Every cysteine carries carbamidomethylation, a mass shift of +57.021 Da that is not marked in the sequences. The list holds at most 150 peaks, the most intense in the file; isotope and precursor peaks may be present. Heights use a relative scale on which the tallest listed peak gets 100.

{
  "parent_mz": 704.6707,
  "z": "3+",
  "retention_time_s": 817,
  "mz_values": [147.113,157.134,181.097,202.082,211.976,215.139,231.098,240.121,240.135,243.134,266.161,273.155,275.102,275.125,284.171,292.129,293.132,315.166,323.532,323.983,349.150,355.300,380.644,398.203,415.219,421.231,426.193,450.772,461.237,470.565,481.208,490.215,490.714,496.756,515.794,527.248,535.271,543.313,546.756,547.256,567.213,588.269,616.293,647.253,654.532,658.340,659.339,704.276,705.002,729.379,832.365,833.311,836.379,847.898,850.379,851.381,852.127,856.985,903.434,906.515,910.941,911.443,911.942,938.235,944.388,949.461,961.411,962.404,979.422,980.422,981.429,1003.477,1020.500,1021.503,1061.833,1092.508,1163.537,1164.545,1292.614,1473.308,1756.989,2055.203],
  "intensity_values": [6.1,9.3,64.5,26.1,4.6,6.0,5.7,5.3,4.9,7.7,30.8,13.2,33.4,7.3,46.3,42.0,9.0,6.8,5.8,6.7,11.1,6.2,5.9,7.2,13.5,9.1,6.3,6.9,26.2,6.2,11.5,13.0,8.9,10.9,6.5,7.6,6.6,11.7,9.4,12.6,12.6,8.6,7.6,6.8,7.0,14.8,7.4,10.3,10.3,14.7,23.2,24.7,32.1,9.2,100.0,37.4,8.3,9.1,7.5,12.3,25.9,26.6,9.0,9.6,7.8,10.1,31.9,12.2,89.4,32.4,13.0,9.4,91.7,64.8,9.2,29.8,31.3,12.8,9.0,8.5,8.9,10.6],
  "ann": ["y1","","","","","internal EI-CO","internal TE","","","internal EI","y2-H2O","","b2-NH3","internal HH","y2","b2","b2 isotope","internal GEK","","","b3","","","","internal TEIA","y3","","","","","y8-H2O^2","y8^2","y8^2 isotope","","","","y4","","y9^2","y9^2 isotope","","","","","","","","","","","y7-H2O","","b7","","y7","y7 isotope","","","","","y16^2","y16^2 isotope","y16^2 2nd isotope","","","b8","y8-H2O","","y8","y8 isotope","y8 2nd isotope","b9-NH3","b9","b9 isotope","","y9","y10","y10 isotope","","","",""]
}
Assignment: YQGEKTEIAIEGEENHHK - very strong
Calculated mass: 2110.9920 Da | Explained intensity: 66% | Backbone bonds with an ion: 11 of 17 | Source protein: Acetate kinase (ackA, B6ESI8) | Position in protein: 72-89

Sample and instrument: The biological material was derived from Aliivibrio salmonicida LFI1238. Proteins were cut into peptides with trypsin. Fragmentation: HCD; instrument: Q Exactive.